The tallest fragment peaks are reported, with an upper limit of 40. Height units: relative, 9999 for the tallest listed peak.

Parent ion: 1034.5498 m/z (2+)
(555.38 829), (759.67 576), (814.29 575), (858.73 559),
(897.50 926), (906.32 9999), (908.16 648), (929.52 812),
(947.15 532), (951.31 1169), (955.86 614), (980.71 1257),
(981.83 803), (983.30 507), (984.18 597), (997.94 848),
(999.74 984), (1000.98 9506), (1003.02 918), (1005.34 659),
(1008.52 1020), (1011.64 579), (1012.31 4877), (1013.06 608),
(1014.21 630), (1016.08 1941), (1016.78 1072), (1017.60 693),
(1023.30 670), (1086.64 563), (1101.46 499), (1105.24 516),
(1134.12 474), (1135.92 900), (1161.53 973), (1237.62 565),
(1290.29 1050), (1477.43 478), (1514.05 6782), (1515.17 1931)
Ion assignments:
| m/z | ion |
|---|---|
| 759.67 | y_7+ |
| 858.73 | y_8+ +V |
| 929.52 | y_9+ +A |
| 1000.98 | y_10+ +A |
| 1514.05 | y_15+ |
| 814.29 | y_16++ +L |
| 906.32 | y_18++ +PS |
| 955.86 | y_19++ +V |
| 555.38 | b_6+ |
| 1515.17 | y_15+ M+1 |
Sequence: GTVPSLPSELSAAVEALNANK
Confidence in the match: strong
Also possible: none
Modified residues: none; Error: +0.1 ppm; Bonds covered: 8 of 20; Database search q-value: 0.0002; Neutral mass: 2067.085 Da; Order taken from the database: G1-T2, P4-S5, P7-S11, E15-K21

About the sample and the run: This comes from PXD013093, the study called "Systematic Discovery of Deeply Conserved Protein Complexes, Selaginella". The material is from Selaginella moellendorffii. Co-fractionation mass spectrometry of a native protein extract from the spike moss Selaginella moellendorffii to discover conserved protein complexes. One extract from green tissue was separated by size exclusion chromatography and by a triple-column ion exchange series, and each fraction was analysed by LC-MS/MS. Experimental condition: run type: fraction series; material: green tissue; extract: native protein extract, size exclusion chromatography; fraction: SEC fraction 03. The digestion used trypsin. The experiment used Orbitrap Fusion Lumos as its mass spectrometer. Fragment tolerance: 0.5 m/z.